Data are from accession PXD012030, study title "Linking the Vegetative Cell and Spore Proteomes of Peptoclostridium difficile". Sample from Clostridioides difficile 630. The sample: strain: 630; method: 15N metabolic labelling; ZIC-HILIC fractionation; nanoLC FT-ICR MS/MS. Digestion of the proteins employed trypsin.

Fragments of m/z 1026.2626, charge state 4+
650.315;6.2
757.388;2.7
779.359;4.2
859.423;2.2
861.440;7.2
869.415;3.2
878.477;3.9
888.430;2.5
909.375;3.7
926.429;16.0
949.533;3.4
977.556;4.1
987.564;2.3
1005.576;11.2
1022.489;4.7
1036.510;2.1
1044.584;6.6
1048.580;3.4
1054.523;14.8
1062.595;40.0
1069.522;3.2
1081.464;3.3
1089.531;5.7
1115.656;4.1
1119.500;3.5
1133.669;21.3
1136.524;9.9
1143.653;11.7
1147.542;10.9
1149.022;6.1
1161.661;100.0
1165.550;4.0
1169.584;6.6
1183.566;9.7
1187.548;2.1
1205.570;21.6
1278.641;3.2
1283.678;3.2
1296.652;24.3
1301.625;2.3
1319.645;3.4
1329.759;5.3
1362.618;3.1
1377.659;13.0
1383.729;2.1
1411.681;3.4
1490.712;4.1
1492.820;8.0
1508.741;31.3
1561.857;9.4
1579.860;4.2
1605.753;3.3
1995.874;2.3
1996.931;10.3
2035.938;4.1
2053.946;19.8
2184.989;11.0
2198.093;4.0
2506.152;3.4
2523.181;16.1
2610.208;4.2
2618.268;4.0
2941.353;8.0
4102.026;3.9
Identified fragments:
650.32	y5
779.36	y6
926.43	y7
987.56	b10-H2O
1005.58	b10
1036.51	y8-H2O
1044.58	b11-H2O
1054.52	y8
1062.60	b11
1133.67	a12
1143.65	b12-H2O
1161.66	b12
1165.55	y9-H2O
1183.57	y9
1278.64	y10-H2O
1296.65	y10
1329.76	b14
1411.68	y11
1490.71	y12-H2O
1492.82	b15
1508.74	y12
1561.86	b16-H2O
1579.86	b16
1605.75	y13-NH3
1996.93	y16
2035.94	y17-H2O
2053.95	y17
2184.99	y18
2506.15	y21-NH3
2523.18	y21
2610.21	y22
2941.35	y25
4102.03	parent
Interpretation: AIVDSVLLGHGVPAYSPLQMGPYNNPDIEKFEYNPEK
Match confidence: 90%
PTMs: none; Precursor error: +0.5 ppm; Protein: ABC-type transport system, oligopeptide-family extracellular solute-binding protein (oppA, Q18A51); Residues: 305-341